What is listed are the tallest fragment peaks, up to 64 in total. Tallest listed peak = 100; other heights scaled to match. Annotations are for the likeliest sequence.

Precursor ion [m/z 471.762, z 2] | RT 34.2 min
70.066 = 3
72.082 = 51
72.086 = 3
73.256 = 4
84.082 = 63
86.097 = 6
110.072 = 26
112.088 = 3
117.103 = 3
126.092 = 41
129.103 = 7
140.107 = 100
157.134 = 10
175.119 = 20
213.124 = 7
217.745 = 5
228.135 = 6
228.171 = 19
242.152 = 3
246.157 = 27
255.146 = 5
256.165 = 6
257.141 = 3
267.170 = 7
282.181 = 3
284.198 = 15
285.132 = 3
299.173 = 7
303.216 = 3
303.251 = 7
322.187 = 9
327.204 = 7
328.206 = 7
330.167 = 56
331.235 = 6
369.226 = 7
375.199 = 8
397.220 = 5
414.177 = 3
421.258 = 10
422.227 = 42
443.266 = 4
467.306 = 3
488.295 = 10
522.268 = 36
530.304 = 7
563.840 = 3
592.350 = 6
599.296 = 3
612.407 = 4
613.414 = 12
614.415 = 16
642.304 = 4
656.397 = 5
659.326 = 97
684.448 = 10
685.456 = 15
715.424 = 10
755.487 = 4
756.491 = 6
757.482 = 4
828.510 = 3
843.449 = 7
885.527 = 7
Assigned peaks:
y5: 659.326
y5^2: 330.167
V immonium: 72.082
y6^2: 422.227
y4: 522.268
y2: 246.157
H immonium: 110.072
y1: 175.119
b2: 284.198
b3: 421.258
int. K(prop)H: 322.187
y3: 375.199
y6: 843.449
b2-17: 267.170
y5-17: 642.304
R-17 immonium: 112.088
int. HFE: 414.177
Peptide matches:
* VK(prop)HFEAR (prob. 90%)
Molecular formula: C43H67N13O11; Calculated mass: 941.5083 Da; Backbone bonds with an ion: 6 of 6; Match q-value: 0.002; From protein: Delta(24)-sterol reductase (DHCR24, Q15392)

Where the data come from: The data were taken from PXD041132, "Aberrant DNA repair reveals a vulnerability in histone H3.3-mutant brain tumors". Sample source (organism): Homo sapiens. Sample details: strain: U2OS; material: cells (histone gel bands from total extract). Digestion of the proteins employed trypsin. Acquired on Q Exactive HF with HCD.